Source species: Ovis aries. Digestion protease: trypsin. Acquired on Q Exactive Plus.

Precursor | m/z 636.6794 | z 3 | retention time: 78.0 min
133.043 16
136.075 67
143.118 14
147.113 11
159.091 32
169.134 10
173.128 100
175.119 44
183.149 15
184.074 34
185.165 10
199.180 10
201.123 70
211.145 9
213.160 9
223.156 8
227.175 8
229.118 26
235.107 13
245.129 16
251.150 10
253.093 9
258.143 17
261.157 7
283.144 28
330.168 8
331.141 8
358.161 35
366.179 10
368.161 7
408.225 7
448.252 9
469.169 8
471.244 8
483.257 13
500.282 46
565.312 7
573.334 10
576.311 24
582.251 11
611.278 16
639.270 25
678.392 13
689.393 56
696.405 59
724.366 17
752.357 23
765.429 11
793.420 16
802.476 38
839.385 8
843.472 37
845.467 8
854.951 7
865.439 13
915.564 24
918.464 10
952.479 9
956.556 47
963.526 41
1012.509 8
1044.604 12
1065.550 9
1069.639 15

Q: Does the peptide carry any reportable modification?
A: Modifications to report: none.

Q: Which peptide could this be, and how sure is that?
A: SLGLTDDHIIFPVPIDR
Estimated confidence: firm, 99%
Not ruled out: none close

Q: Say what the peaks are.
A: [(173.128, "a2"), (175.119, "y1"), (201.123, "b2"), (258.143, "b3"), (330.168, "internal LTD"), (366.179, "internal DHI"), (469.169, "internal TDDH"), (483.257, "y4-NH3"), (500.282, "y4"), (678.392, "y6-H2O"), (696.405, "y6"), (839.385, "b8"), (843.472, "y7"), (952.479, "b9"), (956.556, "y8"), (1065.550, "b10"), (1069.639, "y9")]